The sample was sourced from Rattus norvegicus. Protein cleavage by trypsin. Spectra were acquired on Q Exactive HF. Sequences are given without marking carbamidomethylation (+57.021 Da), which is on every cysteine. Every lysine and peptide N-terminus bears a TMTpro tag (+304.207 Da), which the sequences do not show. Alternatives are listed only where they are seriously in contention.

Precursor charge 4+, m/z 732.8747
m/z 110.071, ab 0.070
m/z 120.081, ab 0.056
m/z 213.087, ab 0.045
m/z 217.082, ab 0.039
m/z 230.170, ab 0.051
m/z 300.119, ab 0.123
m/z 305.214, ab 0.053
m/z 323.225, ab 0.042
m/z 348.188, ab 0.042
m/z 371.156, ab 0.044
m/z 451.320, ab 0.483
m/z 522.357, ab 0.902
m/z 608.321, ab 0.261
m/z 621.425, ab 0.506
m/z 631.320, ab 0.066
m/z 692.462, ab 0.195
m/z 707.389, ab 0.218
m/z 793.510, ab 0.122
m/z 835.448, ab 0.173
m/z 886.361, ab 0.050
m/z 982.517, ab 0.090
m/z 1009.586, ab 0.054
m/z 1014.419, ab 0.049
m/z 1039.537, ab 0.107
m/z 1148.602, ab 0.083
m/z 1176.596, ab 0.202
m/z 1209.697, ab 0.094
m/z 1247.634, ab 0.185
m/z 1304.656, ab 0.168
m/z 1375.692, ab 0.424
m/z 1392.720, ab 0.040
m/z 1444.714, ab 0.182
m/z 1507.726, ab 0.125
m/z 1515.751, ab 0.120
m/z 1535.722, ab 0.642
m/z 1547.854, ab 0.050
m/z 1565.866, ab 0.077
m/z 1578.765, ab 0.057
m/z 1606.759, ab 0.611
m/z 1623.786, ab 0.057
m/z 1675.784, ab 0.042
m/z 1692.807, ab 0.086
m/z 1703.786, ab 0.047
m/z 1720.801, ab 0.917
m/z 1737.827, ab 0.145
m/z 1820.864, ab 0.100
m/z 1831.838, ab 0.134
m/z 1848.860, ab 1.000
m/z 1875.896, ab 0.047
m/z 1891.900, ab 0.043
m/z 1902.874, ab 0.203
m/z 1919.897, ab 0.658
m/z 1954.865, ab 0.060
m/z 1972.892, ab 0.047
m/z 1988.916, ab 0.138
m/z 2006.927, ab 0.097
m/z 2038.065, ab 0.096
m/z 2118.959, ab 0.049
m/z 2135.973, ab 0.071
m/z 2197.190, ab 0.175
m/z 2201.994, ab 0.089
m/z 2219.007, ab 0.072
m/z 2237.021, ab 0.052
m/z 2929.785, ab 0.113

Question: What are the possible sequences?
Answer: SSEVQFGHAGACANQASETAVAK (prob. 0.99)

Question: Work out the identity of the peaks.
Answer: 1848.860 b15; 1720.801 b14; 522.357 y2; 1919.897 b16; 1535.722 b12; 1606.759 b13; 621.425 y3; 451.320 y1; 1375.692 b11; 608.321 b3; 707.389 b4; 1902.874 b16-NH3; 1176.596 b8; 692.462 y4; 1247.634 b9; 835.448 b5; 1304.656 b10; 1988.916 b17-H2O; 1831.838 b15-NH3; 1507.726 a12; 793.510 y5; 1039.537 b7; 1820.864 a15; 2006.927 b17; 982.517 b6; 1692.807 a14; 1148.602 a8; 2219.007 b19-H2O; 2135.973 b18; 110.071 imm(H); 1578.765 a13; 120.081 imm(F); 1009.586 y7; 305.214 tag ion; 2237.021 b19; 2118.959 b18-NH3; 1703.786 b14-NH3; 1891.900 a16; 217.082 int(SE)